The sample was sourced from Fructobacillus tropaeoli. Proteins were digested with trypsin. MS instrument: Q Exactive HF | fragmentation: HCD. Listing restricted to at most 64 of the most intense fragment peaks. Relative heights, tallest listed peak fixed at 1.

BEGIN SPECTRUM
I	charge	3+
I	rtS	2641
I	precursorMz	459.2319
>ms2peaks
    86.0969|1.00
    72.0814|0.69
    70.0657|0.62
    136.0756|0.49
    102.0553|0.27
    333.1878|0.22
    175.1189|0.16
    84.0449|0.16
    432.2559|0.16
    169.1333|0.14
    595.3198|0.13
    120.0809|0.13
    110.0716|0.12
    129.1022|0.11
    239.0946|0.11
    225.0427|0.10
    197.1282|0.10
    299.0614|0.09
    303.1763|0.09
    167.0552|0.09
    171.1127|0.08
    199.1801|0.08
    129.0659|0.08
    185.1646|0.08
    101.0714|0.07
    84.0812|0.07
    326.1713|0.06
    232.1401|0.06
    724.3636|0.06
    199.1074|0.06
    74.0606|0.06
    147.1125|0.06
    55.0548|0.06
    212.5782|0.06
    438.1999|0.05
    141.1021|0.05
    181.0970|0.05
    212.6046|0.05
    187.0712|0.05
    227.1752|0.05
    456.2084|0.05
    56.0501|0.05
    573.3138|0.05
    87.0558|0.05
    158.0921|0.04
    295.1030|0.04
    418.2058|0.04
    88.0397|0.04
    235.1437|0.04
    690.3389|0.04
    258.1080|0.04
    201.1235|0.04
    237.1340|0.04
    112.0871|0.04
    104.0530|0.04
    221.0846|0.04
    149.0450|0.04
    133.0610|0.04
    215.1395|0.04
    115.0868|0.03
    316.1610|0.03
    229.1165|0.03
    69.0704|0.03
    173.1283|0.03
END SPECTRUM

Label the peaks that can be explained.
175.12 y1 +R
232.14 y2 +G
333.19 y3 +T
432.26 y4 +V
595.32 y5 +Y
724.36 y6 +E
129.07 b2 +AG
258.11 b3 +E
456.21 b5 +PT
158.09 y1-NH3
316.16 y3-NH3
438.20 b5-H2O
101.07 a2
169.13 internal-PV-CO
171.11 internal-PT-CO
173.13 internal-VT-CO
181.10 internal-PT-H2O
187.07 internal-GE
197.13 internal-PV
199.11 internal-PT
201.12 internal-VT
229.12 internal-VE
326.17 internal-PVE
70.07 immonium P
72.08 immonium V
74.06 immonium T
84.04 immonium E-H2O
102.06 immonium E
112.09 immonium R-NH3
136.08 immonium Y

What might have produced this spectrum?
AGEPTPVEYVTGR
Confidence in the match: 99%

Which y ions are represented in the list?
y1, y2, y3, y4, y5 and y6.

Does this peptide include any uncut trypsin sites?
Missed sites: 0.

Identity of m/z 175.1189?
The ion observed at m/z 175.1189 is y1. It represents the last residue (R), charge 1+.

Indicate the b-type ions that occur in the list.
b2, b3 and b5.